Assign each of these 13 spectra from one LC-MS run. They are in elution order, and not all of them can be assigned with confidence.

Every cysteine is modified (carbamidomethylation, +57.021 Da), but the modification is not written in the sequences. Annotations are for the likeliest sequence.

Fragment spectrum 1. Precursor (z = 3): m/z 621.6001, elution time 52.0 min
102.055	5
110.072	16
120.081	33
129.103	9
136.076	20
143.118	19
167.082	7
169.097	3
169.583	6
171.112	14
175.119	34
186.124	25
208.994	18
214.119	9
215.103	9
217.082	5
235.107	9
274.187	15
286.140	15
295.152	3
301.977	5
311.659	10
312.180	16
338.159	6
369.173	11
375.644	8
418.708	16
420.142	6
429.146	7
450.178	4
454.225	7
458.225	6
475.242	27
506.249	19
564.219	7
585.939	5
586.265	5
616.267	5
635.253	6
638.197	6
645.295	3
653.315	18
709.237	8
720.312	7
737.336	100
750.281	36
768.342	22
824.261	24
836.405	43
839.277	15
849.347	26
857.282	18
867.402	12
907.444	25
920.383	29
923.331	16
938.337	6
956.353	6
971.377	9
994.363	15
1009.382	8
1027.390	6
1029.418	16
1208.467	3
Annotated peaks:
175.119 y1
312.180 y2
475.242 y3
311.659 y4^2+
737.336 y5
369.173 y5^2+
836.405 y6
418.708 y6^2+
907.444 y7
454.225 y7^2+
857.282 b7
429.146 b7^2+
956.353 b8
1027.390 b9
295.152 y2-17
720.312 y5-17
645.295 y11-17^2+
839.277 b7-18
420.142 b7-18^2+
938.337 b8-18
1009.382 b9-18
143.118 internal-VA-28
171.112 internal-VA
215.103 internal-DV
286.140 internal-ADV
102.055 imm. E
110.072 imm. H
120.081 imm. F
136.076 imm. Y
Possible peptides: {"CENH[+15.9949]NADVAVDFYHR": "30%", "other": "70%"}

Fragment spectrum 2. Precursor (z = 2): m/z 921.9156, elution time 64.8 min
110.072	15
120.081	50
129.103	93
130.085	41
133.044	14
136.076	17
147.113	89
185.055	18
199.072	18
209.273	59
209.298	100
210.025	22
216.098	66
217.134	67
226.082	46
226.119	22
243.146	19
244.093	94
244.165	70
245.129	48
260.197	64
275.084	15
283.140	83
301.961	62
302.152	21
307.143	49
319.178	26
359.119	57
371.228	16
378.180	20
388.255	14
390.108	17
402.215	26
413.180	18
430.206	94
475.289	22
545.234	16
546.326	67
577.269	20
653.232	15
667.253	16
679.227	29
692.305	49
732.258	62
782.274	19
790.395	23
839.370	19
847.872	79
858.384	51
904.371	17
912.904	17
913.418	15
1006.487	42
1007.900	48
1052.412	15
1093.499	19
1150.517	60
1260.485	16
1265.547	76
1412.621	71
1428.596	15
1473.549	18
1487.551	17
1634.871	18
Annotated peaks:
147.113 y1
260.197 y2
388.255 y3
475.289 y4
546.326 y5
790.395 y7
1093.499 y10
1150.517 y11
1265.547 y12
1412.621 y13
847.872 y16^2+
245.129 b2
302.152 b3
430.206 b4
577.269 b5
692.305 b6
129.103 y1-18
130.085 y1-17
371.228 y3-17
839.370 y16-17^2+
413.180 b4-17
217.134 a2
402.215 a4
912.904 parent-17^2+
216.098 internal-SQ
283.140 internal-PGQ
545.234 internal-PGQFD
120.081 imm. F
Possible peptides: {"FPGQFDGSTDEDASQLK at M+1": "99%"}
Formula: C79H116N20O31
Share of listed intensity explained: 53%

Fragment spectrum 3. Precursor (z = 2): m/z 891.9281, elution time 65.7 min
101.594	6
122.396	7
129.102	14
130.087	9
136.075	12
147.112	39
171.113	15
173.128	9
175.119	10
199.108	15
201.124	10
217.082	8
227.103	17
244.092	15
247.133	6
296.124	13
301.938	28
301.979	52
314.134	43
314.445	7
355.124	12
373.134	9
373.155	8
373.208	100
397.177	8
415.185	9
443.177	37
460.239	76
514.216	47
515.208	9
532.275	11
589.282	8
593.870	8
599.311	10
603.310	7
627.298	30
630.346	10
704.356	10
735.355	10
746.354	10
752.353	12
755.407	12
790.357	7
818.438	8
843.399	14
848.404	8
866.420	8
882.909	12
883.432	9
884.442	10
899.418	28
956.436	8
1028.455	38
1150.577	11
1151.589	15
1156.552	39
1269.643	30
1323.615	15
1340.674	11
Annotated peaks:
147.112 y1
373.208 y3
460.239 y4
589.282 y5
752.353 y6
899.418 y7
1028.455 y8
1156.552 y9
1269.643 y10
1340.674 y11
735.355 y12^2+
843.399 y14^2+
199.108 b2
314.134 b3
443.177 b4
514.216 b5
627.298 b6
884.442 b8
1323.615 b11
129.102 y1-18
130.087 y1-17
296.124 b3-18
866.420 b8-18
171.113 a2
415.185 a4
882.909 parent-18^2+
217.082 internal-TD
227.103 internal-PE
136.075 imm. Y
Possible peptides: {"PTDEALKEFYESPEK": "99%"}
Formula: C80H119N17O29
Share of listed intensity explained: 68%

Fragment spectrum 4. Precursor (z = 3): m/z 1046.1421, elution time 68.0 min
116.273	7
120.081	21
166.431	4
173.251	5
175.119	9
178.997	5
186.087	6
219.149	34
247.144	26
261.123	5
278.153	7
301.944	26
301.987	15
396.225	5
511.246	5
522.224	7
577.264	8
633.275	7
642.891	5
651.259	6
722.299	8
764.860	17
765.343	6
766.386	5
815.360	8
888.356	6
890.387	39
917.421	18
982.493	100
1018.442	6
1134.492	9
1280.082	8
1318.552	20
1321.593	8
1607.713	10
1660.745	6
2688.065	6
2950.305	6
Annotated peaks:
278.153 y2
522.224 y4
651.259 y5
722.299 y6
890.387 y8
1018.442 y9
1318.552 y12
764.860 y14^2+
1280.082 y23^2+
247.144 b2
577.264 b5
1607.713 b14
261.123 y2-17
219.149 a2
186.087 internal-GQ
396.225 internal-PLGQ
120.081 imm. F
Possible peptides: {"VFNSEGQTENRVDMPLGQDQPAAEDEMK at M+1": "90%"}
Formula: C129H203N37O50S2
Share of listed intensity explained: 47%

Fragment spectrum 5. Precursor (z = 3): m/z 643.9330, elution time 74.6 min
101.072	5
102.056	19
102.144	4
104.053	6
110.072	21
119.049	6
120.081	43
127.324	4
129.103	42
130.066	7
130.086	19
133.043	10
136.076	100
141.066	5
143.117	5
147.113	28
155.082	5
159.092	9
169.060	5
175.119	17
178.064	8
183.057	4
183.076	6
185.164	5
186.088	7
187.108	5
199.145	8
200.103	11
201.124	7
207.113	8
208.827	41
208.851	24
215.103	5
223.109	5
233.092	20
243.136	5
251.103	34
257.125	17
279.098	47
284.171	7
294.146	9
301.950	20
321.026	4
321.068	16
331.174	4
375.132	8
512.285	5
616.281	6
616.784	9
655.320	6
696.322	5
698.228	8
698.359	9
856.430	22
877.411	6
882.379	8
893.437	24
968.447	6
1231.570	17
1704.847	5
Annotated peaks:
147.113 y1
284.171 y2
512.285 y4
698.359 y5
856.430 y7
1231.570 y10
616.281 y10^2+
279.098 b2
698.228 b5
129.103 y1-18
130.086 y1-17
251.103 a2
187.108 internal-DV-28
215.103 internal-DV
321.068 internal-CC
375.132 internal-DVC
104.053 imm. M
110.072 imm. H
133.043 imm. C(cam)
136.076 imm. Y
159.092 imm. W
616.784 y10^2+ isotope
Possible peptides: {"YDVCCPMM[+15.9949]SAWDLHK at M+1": "60%", "YDVCCPM[+15.9949]MSAWDLHK at M+1": "35%"}
Positional isomers that this scan does not fully resolve.

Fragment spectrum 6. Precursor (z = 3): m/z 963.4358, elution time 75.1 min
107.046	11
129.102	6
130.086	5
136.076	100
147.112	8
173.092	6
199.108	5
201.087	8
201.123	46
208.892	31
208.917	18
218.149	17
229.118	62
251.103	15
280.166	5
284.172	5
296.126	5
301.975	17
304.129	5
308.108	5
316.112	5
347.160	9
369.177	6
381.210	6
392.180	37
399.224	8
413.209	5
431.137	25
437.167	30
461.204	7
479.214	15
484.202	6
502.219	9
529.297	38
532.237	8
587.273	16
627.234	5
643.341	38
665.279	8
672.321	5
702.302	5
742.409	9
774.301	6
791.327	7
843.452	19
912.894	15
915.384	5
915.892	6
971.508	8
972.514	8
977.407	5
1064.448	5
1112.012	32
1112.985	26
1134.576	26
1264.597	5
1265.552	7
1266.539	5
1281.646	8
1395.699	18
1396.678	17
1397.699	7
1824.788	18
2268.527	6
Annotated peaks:
147.112 y1
284.172 y2
413.209 y3
587.273 y5
702.302 y6
977.407 y9
1064.448 y10
1824.788 y17
912.894 y17^2+
1112.012 y21^2+
229.118 b2
392.180 b3
479.214 b4
665.279 b6
129.102 y1-18
130.086 y1-17
461.204 b4-18
532.237 b5-18
201.123 a2
199.108 internal-PT
251.103 internal-YS
399.224 internal-PTVT
437.167 internal-YSAD
136.076 imm. Y
Possible peptides: {"DLYSADPTVTPVDFTSNSSTSDSSEHK at M+1": "90%"}
Formula: C121H183N31O51
Share of listed intensity explained: 50%

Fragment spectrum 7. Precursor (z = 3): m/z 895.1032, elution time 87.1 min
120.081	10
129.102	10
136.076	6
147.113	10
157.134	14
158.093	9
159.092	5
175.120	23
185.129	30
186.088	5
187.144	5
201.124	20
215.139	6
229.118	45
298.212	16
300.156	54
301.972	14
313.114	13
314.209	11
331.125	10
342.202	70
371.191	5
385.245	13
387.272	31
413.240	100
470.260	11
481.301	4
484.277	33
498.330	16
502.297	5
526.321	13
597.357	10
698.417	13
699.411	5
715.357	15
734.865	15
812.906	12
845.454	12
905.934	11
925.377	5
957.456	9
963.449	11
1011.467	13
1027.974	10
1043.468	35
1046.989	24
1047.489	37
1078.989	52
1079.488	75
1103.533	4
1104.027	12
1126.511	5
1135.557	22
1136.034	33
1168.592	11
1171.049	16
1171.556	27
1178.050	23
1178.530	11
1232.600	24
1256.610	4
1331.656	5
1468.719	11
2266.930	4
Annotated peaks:
175.120 y1
387.272 y3
502.297 y4
698.417 y6
845.454 y7
1232.600 y11
1331.656 y12
1468.719 y13
734.865 y13^2+
812.906 y15^2+
905.934 y17^2+
963.449 y18^2+
1043.468 y19^2+
1078.989 y20^2+
1171.049 y22^2+
229.118 b2
342.202 b3
413.240 b4
526.321 b5
597.357 b6
158.093 y1-17
1168.592 y11-64
1011.467 y19-64^2+
1046.989 y20-64^2+
1126.511 y21-18^2+
201.124 a2
314.209 a3
385.245 a4
498.330 a5
157.134 internal-IA-28
185.129 internal-IA
186.088 internal-GQ
298.212 internal-IAL
300.156 internal-DIA
313.114 internal-QSD-18
331.125 internal-QSD
1047.489 y20-64^2+ isotope
1079.488 y20^2+ isotope
1171.556 y22^2+ isotope
Possible peptides: {"IDIALACDADGVHVGQSDM[+15.9949]PVDLVR at M+1": "99%"}
Formula: C112H184N32O40S2
Share of listed intensity explained: 77%

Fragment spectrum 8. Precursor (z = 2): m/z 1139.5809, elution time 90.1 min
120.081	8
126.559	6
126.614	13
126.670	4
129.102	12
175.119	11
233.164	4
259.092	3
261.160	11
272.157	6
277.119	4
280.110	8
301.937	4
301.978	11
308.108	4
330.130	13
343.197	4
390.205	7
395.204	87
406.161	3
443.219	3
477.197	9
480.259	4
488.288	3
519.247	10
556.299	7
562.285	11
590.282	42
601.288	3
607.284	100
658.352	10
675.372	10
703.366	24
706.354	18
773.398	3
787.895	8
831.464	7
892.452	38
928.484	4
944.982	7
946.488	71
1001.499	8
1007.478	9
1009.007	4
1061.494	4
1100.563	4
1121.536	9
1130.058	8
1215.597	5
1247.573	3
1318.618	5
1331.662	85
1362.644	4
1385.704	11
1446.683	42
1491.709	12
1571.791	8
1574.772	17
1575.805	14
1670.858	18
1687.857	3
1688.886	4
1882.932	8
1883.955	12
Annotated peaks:
175.119 y1
395.204 y3
607.284 y5
706.354 y6
892.452 y8
1007.478 y9
1121.536 y10
1331.662 y12
1446.683 y13
1574.772 y14
787.895 y14^2+
1687.857 y15
1009.007 y18^2+
261.160 b2
390.205 b3
519.247 b4
590.282 b5
703.366 b6
831.464 b7
946.488 b8
1385.704 b12
1571.791 b14
1670.858 b15
1882.932 b17
928.484 b8-18
233.164 a2
562.285 a5
675.372 a6
1130.058 parent-18^2+
259.092 internal-EE
277.119 internal-FE
330.130 internal-EEA
406.161 internal-FEE
477.197 internal-FEEA
120.081 imm. F
Possible peptides: {"LFEEALKDPLNDSVVPDGYR at M+1": "99%"}
Formula: C102H157N25O34
Share of listed intensity explained: 79%

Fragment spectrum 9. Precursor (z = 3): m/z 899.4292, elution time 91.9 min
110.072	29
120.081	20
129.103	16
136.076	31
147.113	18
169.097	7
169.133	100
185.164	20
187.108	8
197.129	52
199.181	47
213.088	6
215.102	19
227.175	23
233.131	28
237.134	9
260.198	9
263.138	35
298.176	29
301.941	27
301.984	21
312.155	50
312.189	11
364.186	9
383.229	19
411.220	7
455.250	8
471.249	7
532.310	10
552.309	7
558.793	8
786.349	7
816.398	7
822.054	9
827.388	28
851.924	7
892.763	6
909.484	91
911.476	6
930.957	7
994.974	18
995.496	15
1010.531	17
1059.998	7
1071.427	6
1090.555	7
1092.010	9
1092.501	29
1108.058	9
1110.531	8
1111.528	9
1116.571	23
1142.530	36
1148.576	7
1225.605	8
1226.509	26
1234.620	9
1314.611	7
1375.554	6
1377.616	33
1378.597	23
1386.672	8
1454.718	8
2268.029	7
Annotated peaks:
552.309 y4
909.484 y7
455.250 y7^2+
1010.531 y8
1234.620 y10
1454.718 y12
851.924 y14^2+
1092.010 y18^2+
1142.530 y19^2+
827.388 y21^3+
215.102 b2
312.155 b3
411.220 b4
1059.998 y18-64^2+
1110.531 y19-64^2+
187.108 a2
383.229 a4
892.763 parent-18^3+
298.176 internal-PVT
110.072 imm. H
120.081 imm. F
136.076 imm. Y
Possible peptides: {"VDPVTGEM[+15.9949]FTFGYSHTPPYLTYR at M+2": "90%"}
Formula: C125H176N28O37S
Share of listed intensity explained: 38%

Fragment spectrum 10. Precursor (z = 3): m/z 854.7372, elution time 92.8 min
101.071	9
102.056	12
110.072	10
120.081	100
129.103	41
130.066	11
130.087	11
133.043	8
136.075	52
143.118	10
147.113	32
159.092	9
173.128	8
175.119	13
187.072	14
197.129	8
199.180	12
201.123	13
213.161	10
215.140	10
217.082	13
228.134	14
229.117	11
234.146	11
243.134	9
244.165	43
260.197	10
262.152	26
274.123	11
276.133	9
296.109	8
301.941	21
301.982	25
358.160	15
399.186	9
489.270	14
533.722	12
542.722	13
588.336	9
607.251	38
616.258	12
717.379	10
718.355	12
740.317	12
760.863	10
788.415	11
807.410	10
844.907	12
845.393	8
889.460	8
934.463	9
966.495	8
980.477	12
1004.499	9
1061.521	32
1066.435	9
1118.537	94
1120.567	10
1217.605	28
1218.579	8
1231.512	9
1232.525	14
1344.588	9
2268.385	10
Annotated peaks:
147.113 y1
260.197 y2
489.270 y4
588.336 y5
717.379 y6
788.415 y7
889.460 y8
1004.499 y9
1061.521 y10
1118.537 y11
1217.605 y12
542.722 b9^2+
1231.512 b10
616.258 b10^2+
1344.588 b11
129.103 y1-18
130.087 y1-17
1066.435 b9-18
533.722 b9-18^2+
607.251 b10-18^2+
133.043 a1
296.109 a2
201.123 internal-EV-28
213.161 internal-LV
217.082 internal-DT
229.117 internal-EV
102.056 imm. E
120.081 imm. F
136.075 imm. Y
1232.525 b10 isotope
Possible peptides: {"CYDKGPFDTFLVGGDTAEVNDIK at M+1": "99%"}
Formula: C113H169N27O39S
Share of listed intensity explained: 60%

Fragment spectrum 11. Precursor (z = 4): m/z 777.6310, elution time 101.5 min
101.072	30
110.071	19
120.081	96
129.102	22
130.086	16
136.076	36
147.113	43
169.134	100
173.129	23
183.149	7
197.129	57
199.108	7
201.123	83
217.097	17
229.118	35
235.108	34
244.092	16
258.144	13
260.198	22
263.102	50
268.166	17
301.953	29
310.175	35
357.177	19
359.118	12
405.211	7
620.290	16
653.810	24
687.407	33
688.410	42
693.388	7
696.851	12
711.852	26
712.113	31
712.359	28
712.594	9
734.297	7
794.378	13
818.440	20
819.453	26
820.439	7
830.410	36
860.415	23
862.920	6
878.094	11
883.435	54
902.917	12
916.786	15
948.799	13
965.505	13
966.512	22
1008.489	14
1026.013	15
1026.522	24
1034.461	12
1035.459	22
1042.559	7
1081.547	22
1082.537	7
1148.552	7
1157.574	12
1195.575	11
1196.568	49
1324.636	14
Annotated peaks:
147.113 y1
310.175 y2
830.410 y6
1042.559 y8
1157.574 y9
1026.013 y17^2+
1324.636 y23^2+
883.435 y23^3+
948.799 y25^3+
711.852 y25^4+
263.102 b2
129.102 y1-18
130.086 y1-17
235.108 a2
258.144 internal-VAS
268.166 internal-PVA
110.071 imm. H
120.081 imm. F
136.076 imm. Y
1026.522 y17^2+ isotope
Possible peptides: {"FDPVASSTNHPLFTSNPHDLVPFFEYK at M+1": "90%"}
Formula: C146H204N34O42
Share of listed intensity explained: 37%

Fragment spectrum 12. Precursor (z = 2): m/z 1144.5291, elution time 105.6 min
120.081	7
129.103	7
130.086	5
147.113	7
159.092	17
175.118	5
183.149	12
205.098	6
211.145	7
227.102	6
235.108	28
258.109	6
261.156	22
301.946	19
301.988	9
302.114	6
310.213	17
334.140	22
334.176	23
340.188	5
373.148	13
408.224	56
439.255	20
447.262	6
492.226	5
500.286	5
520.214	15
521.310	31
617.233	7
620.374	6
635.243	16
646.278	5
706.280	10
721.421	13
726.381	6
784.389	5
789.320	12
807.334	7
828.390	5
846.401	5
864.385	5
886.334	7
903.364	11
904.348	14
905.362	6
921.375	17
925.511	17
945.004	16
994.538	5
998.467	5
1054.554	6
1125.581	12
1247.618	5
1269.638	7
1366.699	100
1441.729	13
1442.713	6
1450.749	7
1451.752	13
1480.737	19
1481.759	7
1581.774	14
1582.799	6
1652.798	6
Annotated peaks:
147.113 y1
261.156 y2
408.224 y3
521.310 y4
620.374 y5
721.421 y6
925.511 y8
1054.554 y9
1125.581 y10
1269.638 y12
1366.699 y13
1480.737 y14
1581.774 y15
1652.798 y16
205.098 b2
334.140 b3
520.214 b4
635.243 b5
706.280 b6
807.334 b7
921.375 b8
129.103 y1-18
130.086 y1-17
617.233 b5-18
789.320 b7-18
903.364 b8-18
904.348 b8-17
492.226 a4
258.109 internal-AEG
302.114 internal-WD
373.148 internal-GEW
120.081 imm. F
159.092 imm. W
Possible peptides: {"FGEWDATNPGSAEGFTVIFNK at M+1": "90%"}
Formula: C105H147N25O33
Share of listed intensity explained: 64%

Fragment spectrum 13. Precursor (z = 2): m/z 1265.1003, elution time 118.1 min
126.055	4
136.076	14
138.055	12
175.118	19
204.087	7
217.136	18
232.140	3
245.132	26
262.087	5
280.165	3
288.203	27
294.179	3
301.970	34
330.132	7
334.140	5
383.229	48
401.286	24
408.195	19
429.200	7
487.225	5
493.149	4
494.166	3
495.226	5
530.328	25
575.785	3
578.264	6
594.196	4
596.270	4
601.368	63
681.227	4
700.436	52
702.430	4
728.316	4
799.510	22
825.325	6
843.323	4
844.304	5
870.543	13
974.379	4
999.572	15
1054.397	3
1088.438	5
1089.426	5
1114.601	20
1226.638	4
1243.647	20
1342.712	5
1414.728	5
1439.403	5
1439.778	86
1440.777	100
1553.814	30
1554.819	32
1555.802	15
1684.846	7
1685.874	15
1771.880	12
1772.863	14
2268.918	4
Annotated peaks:
175.118 y1
288.203 y2
401.286 y3
530.328 y4
601.368 y5
700.436 y6
799.510 y7
870.543 y8
999.572 y9
1114.601 y10
1243.647 y11
1342.712 y12
1439.778 y13
1553.814 y14
1684.846 y15
1771.880 y16
245.132 b2
408.195 b3
495.226 b4
596.270 b5
843.323 b7
974.379 b8
1088.438 b9
1226.638 y11-17
578.264 b5-18
825.325 b7-18
217.136 a2
262.087 internal-TC
493.149 internal-CSMN
136.076 imm. Y
1440.777 y13 isotope
1554.819 y14 isotope
Possible peptides: {"MIYSTCSMNPVEDEAVVAEILR at M+2": "99%"}
Formula: C107H175N27O37S3
Share of listed intensity explained: 75%

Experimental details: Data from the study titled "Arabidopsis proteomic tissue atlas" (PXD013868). The biological source of the sample is Arabidopsis thaliana. Sample details: strain: Columbia-0; genotype: wild type. The proteins were cleaved with trypsin. Fragmentation: HCD; instrument: Q Exactive HF.